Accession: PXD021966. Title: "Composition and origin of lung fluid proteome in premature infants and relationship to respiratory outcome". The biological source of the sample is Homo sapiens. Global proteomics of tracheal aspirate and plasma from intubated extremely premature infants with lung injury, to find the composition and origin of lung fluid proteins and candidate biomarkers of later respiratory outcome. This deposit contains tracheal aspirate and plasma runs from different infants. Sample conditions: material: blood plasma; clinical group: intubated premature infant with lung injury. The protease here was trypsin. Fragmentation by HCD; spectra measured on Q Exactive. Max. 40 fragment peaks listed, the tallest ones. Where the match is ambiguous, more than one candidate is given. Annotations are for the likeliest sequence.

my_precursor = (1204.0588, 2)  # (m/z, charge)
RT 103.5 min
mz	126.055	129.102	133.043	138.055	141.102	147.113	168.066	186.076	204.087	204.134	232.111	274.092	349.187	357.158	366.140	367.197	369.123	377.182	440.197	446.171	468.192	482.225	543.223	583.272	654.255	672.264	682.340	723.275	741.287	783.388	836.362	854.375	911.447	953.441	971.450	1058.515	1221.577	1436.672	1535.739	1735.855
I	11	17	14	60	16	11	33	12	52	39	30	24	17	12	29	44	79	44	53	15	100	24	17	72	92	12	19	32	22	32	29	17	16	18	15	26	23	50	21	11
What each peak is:
147.113	y1 +K
204.134	y2 +G
367.197	y3 +Y
482.225	y4 +D
583.272	y5 +T
682.340	y6 +V
783.388	y7 +T
911.447	y8 +Q
1058.515	y9 +F
1221.577	y10 +Y
1436.672	y12 +SQ
1535.739	y13 +V
1735.855	y15 +SL
672.264	b5
971.450	b8 +SLV
129.102	y1-18
349.187	y3-18
369.123	b3-18
468.192	b4-18
654.255	b5-18
741.287	b6-18
854.375	b7-18
953.441	b8-18
357.158	int PC(cam)V
377.182	int FQT
446.171	int C(cam)VE(cam)
543.223	int PC(cam)VE(cam)
133.043	imm C(cam)
Ranking:
1. EPC(cam)VE(cam)SLVSQYFQTVTDYGK (prob. 0.75)
2. something unlisted (prob. 0.25)